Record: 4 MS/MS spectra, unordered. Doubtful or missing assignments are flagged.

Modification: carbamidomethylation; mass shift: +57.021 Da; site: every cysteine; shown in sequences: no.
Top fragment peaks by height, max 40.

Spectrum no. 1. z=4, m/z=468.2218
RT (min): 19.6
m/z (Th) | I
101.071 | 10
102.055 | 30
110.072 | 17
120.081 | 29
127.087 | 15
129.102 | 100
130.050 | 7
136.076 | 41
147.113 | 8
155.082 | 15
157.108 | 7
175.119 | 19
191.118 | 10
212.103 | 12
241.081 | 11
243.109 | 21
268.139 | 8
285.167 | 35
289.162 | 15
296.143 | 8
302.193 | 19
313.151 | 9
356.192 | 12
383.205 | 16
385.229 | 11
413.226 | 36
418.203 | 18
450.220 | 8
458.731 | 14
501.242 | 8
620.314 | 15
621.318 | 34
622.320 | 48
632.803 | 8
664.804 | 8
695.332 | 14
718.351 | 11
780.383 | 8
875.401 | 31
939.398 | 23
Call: RQQEGGFKPNYM(ox)ENR
Estimated probability: 99%
Ion assignments:
101.071: imm Q
102.055: imm E
120.081: imm F
136.076: imm Y
157.108: y1-H2O
175.119: y1
268.139: b2-NH3
285.167: b2
289.162: y2
385.229: a3
413.226: b3
418.203: y3
501.242: y4-CH4SO
632.803: y11-CH4SO^2+
664.804: y11^2+
875.401: y7-CH4SO
939.398: y7

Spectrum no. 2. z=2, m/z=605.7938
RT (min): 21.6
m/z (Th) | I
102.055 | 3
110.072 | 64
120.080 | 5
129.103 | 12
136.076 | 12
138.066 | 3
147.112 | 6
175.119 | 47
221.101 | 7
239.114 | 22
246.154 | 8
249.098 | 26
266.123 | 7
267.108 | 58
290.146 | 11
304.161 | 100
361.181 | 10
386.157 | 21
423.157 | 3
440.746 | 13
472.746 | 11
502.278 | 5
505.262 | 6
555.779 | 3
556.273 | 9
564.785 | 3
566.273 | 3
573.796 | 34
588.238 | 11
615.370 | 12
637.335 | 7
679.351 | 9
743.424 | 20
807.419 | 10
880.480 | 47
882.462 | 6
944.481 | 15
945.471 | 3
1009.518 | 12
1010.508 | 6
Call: HEHQLM(ox)LMR
Estimated probability: 70%
Alternative assignments: HEHQLMLM(ox)R (30%)
The peaks do not settle the modification site.
Ion assignments under the best match:
102.055: imm E
110.072: imm H
175.119: y1
239.114: a2
249.098: b2-H2O
266.123: int(HQ)
267.108: b2
386.157: b3-H2O
440.746: y7-CH4SO^2+
472.746: y7^2+
502.278: y4-CH4SO
566.273: y4
573.796: precursor-CH4SO^2+
679.351: y5
743.424: y6-CH4SO
807.419: y6
880.480: y7-CH4SO
944.481: y7
1009.518: y8-CH4SO

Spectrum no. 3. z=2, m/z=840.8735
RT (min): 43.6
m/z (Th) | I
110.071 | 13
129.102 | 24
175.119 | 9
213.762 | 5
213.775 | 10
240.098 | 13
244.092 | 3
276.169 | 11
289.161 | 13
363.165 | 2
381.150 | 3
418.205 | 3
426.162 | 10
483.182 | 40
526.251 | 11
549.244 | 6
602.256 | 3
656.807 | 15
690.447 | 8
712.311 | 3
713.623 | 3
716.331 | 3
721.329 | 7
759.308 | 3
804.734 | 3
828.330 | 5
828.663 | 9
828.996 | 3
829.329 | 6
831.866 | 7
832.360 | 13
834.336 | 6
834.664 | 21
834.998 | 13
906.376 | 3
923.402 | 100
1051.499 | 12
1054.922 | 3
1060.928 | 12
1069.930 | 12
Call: (pyro)-QQEGGFKPNYMENR
Estimated probability: 99%
Ion assignments:
175.119: y1
240.098: b2
244.092: int(EN)
276.169: int(FK)
289.161: y2
418.205: y3
426.162: b4
483.182: b5
526.251: y8^2+
549.244: y4
656.807: y11^2+
712.311: y5
721.329: y12^2+
831.866: precursor-H2O^2+
832.360: precursor-NH3^2+
906.376: y7-NH3
923.402: y7
1051.499: y8

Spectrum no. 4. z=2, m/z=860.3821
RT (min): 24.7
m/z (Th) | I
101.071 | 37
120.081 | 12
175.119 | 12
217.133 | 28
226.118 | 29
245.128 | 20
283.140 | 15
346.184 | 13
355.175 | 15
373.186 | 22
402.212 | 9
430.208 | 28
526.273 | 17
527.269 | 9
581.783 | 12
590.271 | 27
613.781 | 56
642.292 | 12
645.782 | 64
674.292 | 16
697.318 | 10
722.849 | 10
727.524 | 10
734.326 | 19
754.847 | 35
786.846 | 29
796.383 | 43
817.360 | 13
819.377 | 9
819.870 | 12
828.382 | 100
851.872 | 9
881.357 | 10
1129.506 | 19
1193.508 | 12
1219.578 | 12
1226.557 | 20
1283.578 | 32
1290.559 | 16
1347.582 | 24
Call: FPQGPPSQM(ox)GSPM(ox)GNR
Estimated probability: 99%
Ion assignments:
101.071: imm Q
120.081: imm F
175.119: y1
217.133: a2
226.118: int(PQ)
245.128: b2
283.140: int(PQG)
346.184: y3
355.175: b3-H2O
373.186: b3
402.212: a4
430.208: b4
526.273: y5-CH4SO
590.271: y5
613.781: y12-CH4SO^2+
642.292: y13-CH4SO^2+
645.782: y12^2+
674.292: y13^2+
734.326: y7
754.847: y15-CH4SO^2+
786.846: y15^2+
817.360: y8-CH4SO
828.382: precursor-CH4SO^2+
851.872: precursor-NH3^2+
881.357: y8
1129.506: y11-CH4SO
1193.508: y11
1226.557: y12-CH4SO
1283.578: y13-CH4SO
1290.559: y12
1347.582: y13

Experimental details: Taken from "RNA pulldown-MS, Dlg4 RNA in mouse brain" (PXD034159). The biological source of the sample is Mus musculus. The digest was prepared with trypsin. Measured on Q Exactive HF.